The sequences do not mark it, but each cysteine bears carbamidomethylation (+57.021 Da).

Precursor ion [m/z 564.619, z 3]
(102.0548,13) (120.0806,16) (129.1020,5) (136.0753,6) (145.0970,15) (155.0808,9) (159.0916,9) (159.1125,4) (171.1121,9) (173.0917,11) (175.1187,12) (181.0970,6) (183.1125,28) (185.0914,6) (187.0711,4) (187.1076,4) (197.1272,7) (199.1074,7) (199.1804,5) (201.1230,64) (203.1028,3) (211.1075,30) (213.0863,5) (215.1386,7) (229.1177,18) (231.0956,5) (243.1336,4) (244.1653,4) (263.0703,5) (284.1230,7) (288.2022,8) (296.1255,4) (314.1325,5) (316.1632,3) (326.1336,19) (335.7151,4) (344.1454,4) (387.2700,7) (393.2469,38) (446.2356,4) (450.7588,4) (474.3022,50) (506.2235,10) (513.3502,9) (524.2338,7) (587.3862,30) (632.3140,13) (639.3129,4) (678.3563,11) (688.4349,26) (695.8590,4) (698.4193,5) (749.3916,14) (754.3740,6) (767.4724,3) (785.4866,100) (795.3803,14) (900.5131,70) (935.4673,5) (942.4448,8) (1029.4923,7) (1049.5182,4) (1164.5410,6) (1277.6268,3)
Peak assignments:
  244.1653 y_2+
  678.3563 y_5+
  749.3916 y_6+
  935.4673 y_7+
  1049.5182 y_8+
  1164.5410 y_9+
  1277.6268 y_10+
  639.3129 y_10++
  695.8590 y_11++
  173.0917 b_2+
  129.1020 y_1-H2O+
  155.0808 b_2-H2O+
  284.1230 b_3-H2O+
  145.0970 a_2+
  102.0548 imm(E)
  136.0753 imm(Y)
  159.0916 imm(W)
Leading candidate: ATEILDNWADYRPK
Probability: 90%
Lower-ranked matches: nothing close
Formula: C76H114N20O24
Calculated mass: 1690.8315 Da
Cleavages seen: 9 of 13
Further peaks fit a co-eluting peptide: EVDPTLSVLR, 2+, precursor 564.82. Ions: y_1+ 175.1187, b_2+ 229.1177, y_2+ 288.2022, b_3+ 344.1454, y_3+ 387.2700, y_4+ 474.3022, y_5+ 587.3862, y_6+ 688.4349, y_7+ 785.4866, y_8+ 900.5131

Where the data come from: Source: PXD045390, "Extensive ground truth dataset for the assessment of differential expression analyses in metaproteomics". Proteolysis was carried out with trypsin. Note that the data were acquired on Orbitrap Exploris 480 with HCD fragmentation.